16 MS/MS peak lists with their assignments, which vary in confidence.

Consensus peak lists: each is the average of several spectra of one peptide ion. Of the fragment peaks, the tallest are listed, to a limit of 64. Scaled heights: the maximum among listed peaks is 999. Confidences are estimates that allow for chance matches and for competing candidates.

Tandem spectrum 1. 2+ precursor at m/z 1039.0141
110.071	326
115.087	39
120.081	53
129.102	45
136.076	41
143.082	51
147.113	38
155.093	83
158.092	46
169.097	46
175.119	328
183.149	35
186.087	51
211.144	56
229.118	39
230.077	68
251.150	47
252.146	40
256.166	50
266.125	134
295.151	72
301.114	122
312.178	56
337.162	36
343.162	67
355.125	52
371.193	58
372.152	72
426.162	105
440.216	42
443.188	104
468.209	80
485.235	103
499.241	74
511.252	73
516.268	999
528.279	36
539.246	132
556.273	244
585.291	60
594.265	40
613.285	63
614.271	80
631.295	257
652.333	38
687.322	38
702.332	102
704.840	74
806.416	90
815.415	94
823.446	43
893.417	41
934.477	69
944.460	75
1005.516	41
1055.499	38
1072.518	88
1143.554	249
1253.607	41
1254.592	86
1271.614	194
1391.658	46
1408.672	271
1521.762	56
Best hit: AAIDNAIHQAQELAN(+0.98)GFHR 0.99
Molecular formula: C89H137N29O29
Calculated mass: 2076.0137 Da
Peak labels: 110.071: imm. H, 115.087: a2, 120.081: imm. F, 143.082: b2, 158.092: y1-NH3, 175.119: y1, 186.087: int NA, 229.118: int ID, 230.077: int DN, 251.150: int IH, 256.166: b3, 266.125: int HQ, 295.151: y2-NH3, 301.114: int DNA, 312.178: y2, 337.162: int HQA, 343.162: int IDN, 371.193: b4, 468.209: b5-NH3, 485.235: b5, 499.241: y4-NH3, 516.268: y4, 528.279: a6, 539.246: b6-NH3, 556.273: b6, 614.271: y5-NH3, 631.295: y5, 652.333: b7-NH3, 702.332: y6, 704.840: y12^2, 806.416: b8, 815.415: y7, 934.477: b9, 944.460: y8, 1005.516: b10, 1055.499: y9-NH3, 1072.518: y9, 1143.554: y10, 1253.607: y11-H2O, 1254.592: y11-NH3, 1271.614: y11, 1391.658: y12-NH3, 1408.672: y12, 1521.762: y13

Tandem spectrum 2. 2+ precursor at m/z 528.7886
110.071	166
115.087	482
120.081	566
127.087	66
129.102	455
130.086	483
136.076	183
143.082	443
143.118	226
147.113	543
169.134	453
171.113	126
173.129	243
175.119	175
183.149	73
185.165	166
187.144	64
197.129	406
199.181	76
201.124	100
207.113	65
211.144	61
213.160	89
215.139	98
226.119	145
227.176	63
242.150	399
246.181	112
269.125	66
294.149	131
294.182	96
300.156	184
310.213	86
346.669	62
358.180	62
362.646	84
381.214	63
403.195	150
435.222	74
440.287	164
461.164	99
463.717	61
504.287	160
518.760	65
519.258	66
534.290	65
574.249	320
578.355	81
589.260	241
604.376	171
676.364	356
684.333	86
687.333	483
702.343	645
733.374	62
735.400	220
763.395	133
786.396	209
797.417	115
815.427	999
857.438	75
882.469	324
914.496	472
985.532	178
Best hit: AAVLLADSFK, carrying a sodium ion in place of a proton (+21.982 Da) at an undetermined site 0.99
Peak labels: 115.087: a2, 120.081: imm. F, 129.102: y1-H2O, 130.086: y1-NH3, 143.082: b2, 143.118: int AV-CO, 147.113: y1, 171.113: int AV, 185.165: int VL-CO, 199.181: int LL-CO, 213.160: int VL, 227.176: int LL, 242.150: b3, 294.182: y2, 381.214: y3, 435.222: int LLAD(+21.98), 589.260: y5, 676.364: b7, 684.333: y6-H2O, 702.343: y6, 735.400: a8, 763.395: b8, 797.417: y7-H2O, 815.427: y7, 914.496: y8, 985.532: y9

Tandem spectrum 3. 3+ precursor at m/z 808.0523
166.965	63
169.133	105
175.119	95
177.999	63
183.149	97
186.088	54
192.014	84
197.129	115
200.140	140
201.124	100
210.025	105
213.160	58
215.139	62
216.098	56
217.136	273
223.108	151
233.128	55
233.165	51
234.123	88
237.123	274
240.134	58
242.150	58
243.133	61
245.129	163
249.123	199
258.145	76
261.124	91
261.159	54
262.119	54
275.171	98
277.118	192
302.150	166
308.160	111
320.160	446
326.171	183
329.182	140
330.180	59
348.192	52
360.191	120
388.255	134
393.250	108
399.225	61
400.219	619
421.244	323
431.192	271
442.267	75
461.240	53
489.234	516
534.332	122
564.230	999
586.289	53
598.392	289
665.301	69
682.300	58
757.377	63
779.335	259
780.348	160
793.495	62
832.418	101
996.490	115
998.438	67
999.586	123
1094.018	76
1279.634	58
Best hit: AKELFGADYANVQPHSGSQANFA 0.90
Molecular formula: C107H156N30O35
Calculated mass: 2421.1349 Da
Peak labels: 200.140: b2, 237.123: y2, 329.182: b3, 330.180: b3+i, 442.267: b4, 489.234: b9-H2O^2, 832.418: b8, 998.438: y10-NH3, 1279.634: b12

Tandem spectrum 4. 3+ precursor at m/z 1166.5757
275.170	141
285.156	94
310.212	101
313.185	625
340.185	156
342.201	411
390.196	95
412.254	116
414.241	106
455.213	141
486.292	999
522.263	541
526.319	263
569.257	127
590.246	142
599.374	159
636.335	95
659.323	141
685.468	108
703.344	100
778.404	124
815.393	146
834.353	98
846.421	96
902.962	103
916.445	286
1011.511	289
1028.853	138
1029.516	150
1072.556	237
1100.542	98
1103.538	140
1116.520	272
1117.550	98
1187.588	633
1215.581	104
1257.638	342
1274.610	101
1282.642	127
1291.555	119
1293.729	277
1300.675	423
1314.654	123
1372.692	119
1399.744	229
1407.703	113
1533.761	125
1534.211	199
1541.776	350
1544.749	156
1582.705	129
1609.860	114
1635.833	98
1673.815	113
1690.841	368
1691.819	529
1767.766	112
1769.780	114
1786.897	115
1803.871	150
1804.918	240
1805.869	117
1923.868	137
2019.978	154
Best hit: AGVWPLEDN(+0.98)PLVN(+0.98)APHIQSELVAEWAHPYSR 0.90
Molecular formula: C160H233N41O48
Calculated mass: 3496.7052 Da
Peak labels: 522.263: y4, 659.323: y5, 916.445: y7, 1103.538: y19^2, 1116.520: y9, 1215.581: y10, 1274.610: b12-H2O, 1282.642: b24-H2O^2, 1407.703: b13, 1533.761: y27-H2O^2, 1534.211: y27-NH3^2, 1544.749: y13, 1635.833: y28^2, 2019.978: y17

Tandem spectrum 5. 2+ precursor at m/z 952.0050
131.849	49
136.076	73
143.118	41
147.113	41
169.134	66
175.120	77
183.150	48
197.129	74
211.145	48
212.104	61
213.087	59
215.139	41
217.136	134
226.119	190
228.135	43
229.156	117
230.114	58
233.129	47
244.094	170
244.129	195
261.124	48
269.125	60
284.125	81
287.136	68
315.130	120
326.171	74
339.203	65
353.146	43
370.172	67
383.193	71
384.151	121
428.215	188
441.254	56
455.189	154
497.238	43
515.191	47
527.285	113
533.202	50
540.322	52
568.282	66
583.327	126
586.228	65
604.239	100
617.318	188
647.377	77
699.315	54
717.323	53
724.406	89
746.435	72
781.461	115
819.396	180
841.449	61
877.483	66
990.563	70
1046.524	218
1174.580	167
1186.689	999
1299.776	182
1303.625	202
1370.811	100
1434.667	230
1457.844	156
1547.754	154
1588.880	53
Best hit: ADGAMSALPVLMVTAEAKK 0.99
Molecular formula: C82H143N21O26S2
Calculated mass: 1901.9955 Da
Peak labels: 147.113: y1, 244.094: b3, 287.136: a4, 315.130: b4, 441.254: int PVLM, 515.191: b6-H2O, 533.202: b6, 540.322: int PVLMV, 586.228: b7-H2O, 604.239: b7, 647.377: y6, 699.315: b8-H2O, 717.323: b8, 746.435: y7, 877.483: y8, 990.563: y9, 1186.689: y11, 1299.776: y12, 1370.811: y13, 1457.844: y14, 1588.880: y15

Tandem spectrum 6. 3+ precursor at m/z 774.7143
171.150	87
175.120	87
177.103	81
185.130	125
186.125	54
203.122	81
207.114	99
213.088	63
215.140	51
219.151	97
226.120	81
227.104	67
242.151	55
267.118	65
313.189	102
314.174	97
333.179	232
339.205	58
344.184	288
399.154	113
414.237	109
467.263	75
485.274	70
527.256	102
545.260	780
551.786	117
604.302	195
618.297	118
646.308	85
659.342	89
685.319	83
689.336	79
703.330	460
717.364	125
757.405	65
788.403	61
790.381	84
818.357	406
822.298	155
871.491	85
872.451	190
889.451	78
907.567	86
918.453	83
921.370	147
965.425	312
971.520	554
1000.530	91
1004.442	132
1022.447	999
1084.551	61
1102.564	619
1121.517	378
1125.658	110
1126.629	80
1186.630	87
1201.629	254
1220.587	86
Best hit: ALQTAGKSDVMVVGFDGTPDGEK 0.99
Molecular formula: C99H160N26O36S
Calculated mass: 2321.1209 Da
Peak labels: 185.130: b2, 186.125: int GK, 213.088: int PD, 242.151: int LQ, 313.189: b3, 333.179: y3, 399.154: int PDGE, 414.237: b4, 467.263: b5-H2O, 485.274: b5, 545.260: y5, 551.786: b11^2, 646.308: y6, 685.319: y7-H2O, 703.330: y7, 818.357: y8, 872.451: b9, 889.451: b18^2, 965.425: y9, 971.520: b10, 1004.442: y10-H2O, 1022.447: y10, 1084.551: b11-H2O, 1102.564: b11, 1121.517: y11, 1201.629: b12, 1220.587: y12

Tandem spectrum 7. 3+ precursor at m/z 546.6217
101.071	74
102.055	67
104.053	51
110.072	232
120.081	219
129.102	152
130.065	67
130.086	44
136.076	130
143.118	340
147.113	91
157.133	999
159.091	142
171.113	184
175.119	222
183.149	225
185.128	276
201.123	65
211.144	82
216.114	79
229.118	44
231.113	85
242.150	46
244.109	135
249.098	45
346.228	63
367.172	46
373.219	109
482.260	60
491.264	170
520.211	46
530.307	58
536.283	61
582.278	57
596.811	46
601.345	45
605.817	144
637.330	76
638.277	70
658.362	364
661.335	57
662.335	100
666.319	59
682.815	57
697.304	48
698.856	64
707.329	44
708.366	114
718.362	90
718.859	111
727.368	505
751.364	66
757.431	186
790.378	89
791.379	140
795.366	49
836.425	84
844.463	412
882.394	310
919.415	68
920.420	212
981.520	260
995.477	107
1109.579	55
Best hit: ALGWTQHSVGAQNIR 0.99
Molecular formula: C71H112N24O21
Calculated mass: 1636.8434 Da
Peak labels: 101.071: imm. Q, 110.072: imm. H, 143.118: int LG-CO, 157.133: a2, 159.091: imm. W, 171.113: int LG, 175.119: y1, 185.128: b2, 216.114: int GW-CO, 242.150: b3, 244.109: int GW, 367.172: int TQH, 482.260: y9-H2O^2, 491.264: y9^2, 530.307: y4, 596.811: y11-H2O^2, 601.345: y5, 605.817: y11^2, 658.362: y6, 698.856: y12^2, 718.362: y13-H2O^2, 718.859: y13-NH3^2, 727.368: y13^2, 757.431: y7, 844.463: y8, 981.520: y9, 1109.579: y10

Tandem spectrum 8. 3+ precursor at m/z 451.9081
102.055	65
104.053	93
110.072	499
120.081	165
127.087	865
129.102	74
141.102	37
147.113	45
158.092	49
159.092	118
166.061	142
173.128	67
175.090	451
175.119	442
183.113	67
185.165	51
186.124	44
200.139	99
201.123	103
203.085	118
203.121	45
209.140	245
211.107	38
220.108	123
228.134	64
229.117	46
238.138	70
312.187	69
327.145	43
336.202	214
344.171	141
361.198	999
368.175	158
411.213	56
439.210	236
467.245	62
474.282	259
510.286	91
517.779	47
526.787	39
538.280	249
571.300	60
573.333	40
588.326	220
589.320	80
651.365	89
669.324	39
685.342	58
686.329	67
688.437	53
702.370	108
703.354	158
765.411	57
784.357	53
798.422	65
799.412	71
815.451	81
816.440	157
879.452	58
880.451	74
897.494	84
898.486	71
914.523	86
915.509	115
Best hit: AMVHVLN(+0.98)NIWR 0.80; or AMVHVLNN(+0.98)IWR 0.20
The site of the modification is ambiguous.
Peak labels (first sequence): 104.053: imm. M, 110.072: imm. H, 158.092: y1-NH3, 159.092: imm. W, 175.090: a2, 175.119: y1, 200.139: int NI-CO, 201.123: int LN(+0.98)-CO, 203.085: b2, 211.107: b4-H2O^2, 220.108: b4^2, 228.134: int NI, 229.117: int LN(+0.98), 336.202: int VHV, 344.171: y2-NH3, 361.198: y2, 368.175: int MVH, 411.213: a4, 439.210: b4, 467.245: int MVHV, 474.282: y3, 510.286: a5, 526.787: y8^2, 538.280: b5, 571.300: y4-NH3, 588.326: y4, 589.320: y4+i, 651.365: b6, 686.329: y5-NH3, 703.354: y5, 799.412: y6-NH3, 816.440: y6, 898.486: y7-NH3, 915.509: y7

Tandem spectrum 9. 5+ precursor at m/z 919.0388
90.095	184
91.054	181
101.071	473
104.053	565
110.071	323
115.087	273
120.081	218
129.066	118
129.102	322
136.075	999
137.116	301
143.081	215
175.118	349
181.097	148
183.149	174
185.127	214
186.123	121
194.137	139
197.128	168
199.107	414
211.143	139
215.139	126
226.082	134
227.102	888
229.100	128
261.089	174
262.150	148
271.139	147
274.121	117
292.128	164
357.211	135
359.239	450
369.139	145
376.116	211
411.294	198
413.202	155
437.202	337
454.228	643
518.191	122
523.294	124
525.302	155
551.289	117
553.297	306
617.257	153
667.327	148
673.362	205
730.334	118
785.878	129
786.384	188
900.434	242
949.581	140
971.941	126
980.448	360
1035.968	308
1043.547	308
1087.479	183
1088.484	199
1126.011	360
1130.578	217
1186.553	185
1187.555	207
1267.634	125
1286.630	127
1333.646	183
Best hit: AAMEDVLKVQDQNQIPELNVYQCGTYQMHSLQEAQDIARN 0.60; or none of these 0.40
Peak labels: 101.071: imm. Q, 104.053: imm. M, 110.071: imm. H, 115.087: a2, 136.075: imm. Y, 143.081: b2, 274.121: b3, 376.116: int MED, 454.228: int PELN, 518.191: b5, 553.297: int PELNV, 617.257: b6, 730.334: b7, 785.878: b14^2, 786.384: b14^2+i

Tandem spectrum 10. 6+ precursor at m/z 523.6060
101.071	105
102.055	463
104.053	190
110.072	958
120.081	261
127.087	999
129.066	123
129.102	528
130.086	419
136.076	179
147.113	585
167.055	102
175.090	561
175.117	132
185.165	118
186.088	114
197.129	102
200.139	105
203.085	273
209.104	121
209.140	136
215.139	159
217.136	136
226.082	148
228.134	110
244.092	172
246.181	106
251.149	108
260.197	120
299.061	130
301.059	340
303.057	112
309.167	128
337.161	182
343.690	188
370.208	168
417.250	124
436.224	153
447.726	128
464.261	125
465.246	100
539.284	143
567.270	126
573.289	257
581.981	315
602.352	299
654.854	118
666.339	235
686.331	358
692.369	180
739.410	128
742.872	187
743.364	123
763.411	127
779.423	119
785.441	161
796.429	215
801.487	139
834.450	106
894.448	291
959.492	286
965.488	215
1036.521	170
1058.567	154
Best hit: AMVQHVIDAAN(+0.98)ELGAAHVHLVYGHGGDLLK 0.99
Molecular formula: C139H218N40O41S
Calculated mass: 3135.5924 Da
Peak labels: 101.071: imm. Q, 102.055: imm. E, 104.053: imm. M, 110.072: imm. H, 129.066: int GA, 129.102: y1-H2O, 130.086: y1-NH3, 136.076: imm. Y, 147.113: y1, 175.090: a2, 200.139: int VQ-CO, 203.085: b2, 209.104: int AH, 228.134: int VQ, 251.149: int HL, 260.197: y2, 337.161: int GAAH, 370.208: y7^2, 447.726: b8^2, 464.261: int VQHV, 465.246: int HVID, 539.284: a5, 567.270: b5, 581.981: y17^3, 602.352: y6, 654.854: y12^2, 666.339: b6, 739.410: y7, 779.423: b7, 796.429: y8, 894.448: b8, 959.492: y9, 965.488: b9, 1036.521: b10, 1058.567: y10

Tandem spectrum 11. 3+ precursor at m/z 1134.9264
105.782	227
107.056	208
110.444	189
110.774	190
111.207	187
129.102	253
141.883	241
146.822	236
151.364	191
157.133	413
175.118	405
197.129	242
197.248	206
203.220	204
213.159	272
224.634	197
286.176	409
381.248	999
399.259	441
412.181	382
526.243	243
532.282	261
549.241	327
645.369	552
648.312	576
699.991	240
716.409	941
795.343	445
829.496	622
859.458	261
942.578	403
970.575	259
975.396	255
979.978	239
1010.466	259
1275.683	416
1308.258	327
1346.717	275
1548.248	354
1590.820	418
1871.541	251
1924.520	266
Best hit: ALITLPEN(+0.98)AHVM(+15.99)PPVVIEDASDMLLAITQAGR 0.90
Molecular formula: C149H248N38O48S2
Calculated mass: 3401.7575 Da
Peak labels: 157.133: a2, 175.118: y1, 197.129: int PV, 213.159: int VI, 286.176: int AIT, 381.248: b4-H2O, 399.259: b4, 532.282: y5, 645.369: y6, 716.409: y7, 829.496: y8, 942.578: y9, 1275.683: y12, 1346.717: y13, 1590.820: y15

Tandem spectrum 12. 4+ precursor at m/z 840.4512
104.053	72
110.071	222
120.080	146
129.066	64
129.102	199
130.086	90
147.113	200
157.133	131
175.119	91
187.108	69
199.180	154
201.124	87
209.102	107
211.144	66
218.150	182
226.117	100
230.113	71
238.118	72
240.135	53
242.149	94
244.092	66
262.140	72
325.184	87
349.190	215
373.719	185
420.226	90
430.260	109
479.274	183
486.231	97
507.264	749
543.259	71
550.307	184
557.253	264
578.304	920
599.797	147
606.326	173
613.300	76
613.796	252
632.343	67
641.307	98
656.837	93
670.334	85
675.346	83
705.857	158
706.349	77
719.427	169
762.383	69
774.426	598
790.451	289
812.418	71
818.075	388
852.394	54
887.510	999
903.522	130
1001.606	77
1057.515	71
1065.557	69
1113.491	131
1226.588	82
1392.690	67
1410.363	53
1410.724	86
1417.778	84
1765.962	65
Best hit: AANLHAPVIIAGTPGTFTHAGTEN(+0.98)LLALVSAMAK 0.90
Molecular formula: C150H244N40O45S
Calculated mass: 3357.7755 Da
Peak labels: 104.053: imm. M, 110.071: imm. H, 120.080: imm. F, 129.066: int AG, 129.102: y1-H2O, 130.086: y1-NH3, 147.113: y1, 187.108: int VS, 201.124: y2-NH3, 209.102: int HA, 218.150: y2, 230.113: int AGT, 242.149: int IAG, 349.190: y3, 420.226: y4, 479.274: a5, 507.264: b5, 550.307: a6, 578.304: b6, 606.326: y6, 641.307: int PGTFTH, 675.346: b7, 774.426: b8, 790.451: y8, 887.510: b9, 903.522: y9, 1065.557: y21^2, 1417.778: b29-H2O^2

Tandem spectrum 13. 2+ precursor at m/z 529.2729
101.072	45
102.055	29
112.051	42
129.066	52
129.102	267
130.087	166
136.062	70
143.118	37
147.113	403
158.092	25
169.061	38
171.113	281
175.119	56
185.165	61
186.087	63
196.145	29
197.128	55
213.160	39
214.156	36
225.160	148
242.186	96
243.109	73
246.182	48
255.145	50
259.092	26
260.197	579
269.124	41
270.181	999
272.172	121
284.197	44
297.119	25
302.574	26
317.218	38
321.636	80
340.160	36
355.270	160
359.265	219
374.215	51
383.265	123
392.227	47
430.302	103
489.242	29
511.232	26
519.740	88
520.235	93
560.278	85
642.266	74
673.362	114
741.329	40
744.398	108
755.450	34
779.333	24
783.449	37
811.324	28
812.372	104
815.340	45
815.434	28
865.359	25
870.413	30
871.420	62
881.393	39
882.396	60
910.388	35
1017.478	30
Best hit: AGNAALADQAR 0.90
Molecular formula: C42H72N16O16
Calculated mass: 1056.5312 Da
Peak labels: 101.072: a2, 129.066: b2, 158.092: y1-NH3, 175.119: y1, 243.109: b3, 297.119: b4-NH3, 374.215: y3, 489.242: y4, 560.278: y5, 673.362: y6, 744.398: y7, 815.434: y8

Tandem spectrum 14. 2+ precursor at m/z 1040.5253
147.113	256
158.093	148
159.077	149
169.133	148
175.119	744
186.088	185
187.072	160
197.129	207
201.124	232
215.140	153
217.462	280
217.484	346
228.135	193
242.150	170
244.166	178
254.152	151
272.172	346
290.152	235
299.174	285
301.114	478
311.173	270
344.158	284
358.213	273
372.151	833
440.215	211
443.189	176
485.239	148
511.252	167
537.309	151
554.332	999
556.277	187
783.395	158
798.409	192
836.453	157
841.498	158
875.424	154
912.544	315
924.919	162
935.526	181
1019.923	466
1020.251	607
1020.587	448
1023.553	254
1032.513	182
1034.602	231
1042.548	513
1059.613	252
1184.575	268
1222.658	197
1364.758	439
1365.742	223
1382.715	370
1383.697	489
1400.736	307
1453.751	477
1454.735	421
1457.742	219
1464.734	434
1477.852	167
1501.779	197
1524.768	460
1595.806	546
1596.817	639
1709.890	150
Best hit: ADNAIAAAC(+57.02)YFAGHFLIVR 0.99
Molecular formula: C95H142N26O25S
Calculated mass: 2079.0360 Da
Peak labels: 158.093: y1-NH3, 159.077: a2, 175.119: y1, 187.072: b2, 299.174: int NAI, 301.114: b3, 344.158: a4, 372.151: b4, 485.239: b5, 556.277: b6, 798.409: y14^2, 841.498: y7, 912.544: y8, 1042.548: y9-NH3, 1059.613: y9, 1222.658: y10, 1382.715: y11, 1383.697: y11+i, 1453.751: y12, 1454.735: y12+i, 1524.768: y13, 1595.806: y14, 1596.817: y14+i

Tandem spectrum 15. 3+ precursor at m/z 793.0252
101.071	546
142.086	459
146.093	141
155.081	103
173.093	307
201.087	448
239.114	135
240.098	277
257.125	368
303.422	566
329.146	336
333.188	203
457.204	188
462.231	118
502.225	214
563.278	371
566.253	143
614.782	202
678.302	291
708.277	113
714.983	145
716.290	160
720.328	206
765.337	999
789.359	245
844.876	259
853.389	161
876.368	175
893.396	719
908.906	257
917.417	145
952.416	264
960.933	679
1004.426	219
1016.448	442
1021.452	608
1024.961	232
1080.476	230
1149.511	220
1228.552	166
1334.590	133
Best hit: AEQQSQQDKNAQQQSDTEASR 0.99
Molecular formula: C91H149N33O42
Calculated mass: 2376.0538 Da
Peak labels: 101.071: imm. Q, 173.093: a2, 201.087: b2, 257.125: int QQ, 329.146: b3, 333.188: y3, 457.204: b4, 462.231: y4, 502.225: y9-H2O^2, 563.278: y5, 566.253: y10-H2O^2, 614.782: b11^2, 678.302: y6, 765.337: y7, 789.359: y14^2, 844.876: y15-NH3^2, 853.389: y15^2, 876.368: y8-NH3, 893.396: y8, 908.906: y16-NH3^2, 917.417: y16^2, 952.416: y17-NH3^2, 960.933: y17^2, 1004.426: y9-NH3, 1016.448: y18-NH3^2, 1021.452: y9, 1024.961: y18^2, 1080.476: y19-NH3^2, 1149.511: y10, 1228.552: b11, 1334.590: y12

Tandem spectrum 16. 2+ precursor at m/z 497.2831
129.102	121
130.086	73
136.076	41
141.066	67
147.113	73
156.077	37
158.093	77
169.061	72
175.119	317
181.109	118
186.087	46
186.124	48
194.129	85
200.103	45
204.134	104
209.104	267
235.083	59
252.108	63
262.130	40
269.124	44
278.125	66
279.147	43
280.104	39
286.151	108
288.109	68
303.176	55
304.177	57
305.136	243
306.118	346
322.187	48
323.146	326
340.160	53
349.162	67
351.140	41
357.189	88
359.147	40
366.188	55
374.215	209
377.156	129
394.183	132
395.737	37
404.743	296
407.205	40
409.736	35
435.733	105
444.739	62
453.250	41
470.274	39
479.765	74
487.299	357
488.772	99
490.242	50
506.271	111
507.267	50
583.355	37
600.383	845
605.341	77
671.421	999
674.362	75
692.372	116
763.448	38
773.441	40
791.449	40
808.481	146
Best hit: ANHALLAQR 0.99
Molecular formula: C42H72N16O12
Calculated mass: 992.5516 Da
Peak labels: 158.093: a2, 169.061: b2-NH3, 175.119: y1, 181.109: int HA-CO, 186.087: b2, 200.103: int AQ, 209.104: int HA, 252.108: int NH, 286.151: y2-NH3, 303.176: y2, 305.136: b3-H2O, 306.118: b3-NH3, 322.187: int HAL, 323.146: b3, 357.189: y3-NH3, 366.188: a4, 374.215: y3, 377.156: b4-NH3, 394.183: b4, 404.743: y7^2, 453.250: y8-NH3^2, 470.274: y4-NH3, 487.299: y4, 488.772: prec-NH3^2, 490.242: b5-NH3, 507.267: b5, 583.355: y5-NH3, 600.383: y5, 671.421: y6, 674.362: b7-NH3, 791.449: y7-NH3, 808.481: y7

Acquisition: Species: Escherichia coli. Frag. method: HCD.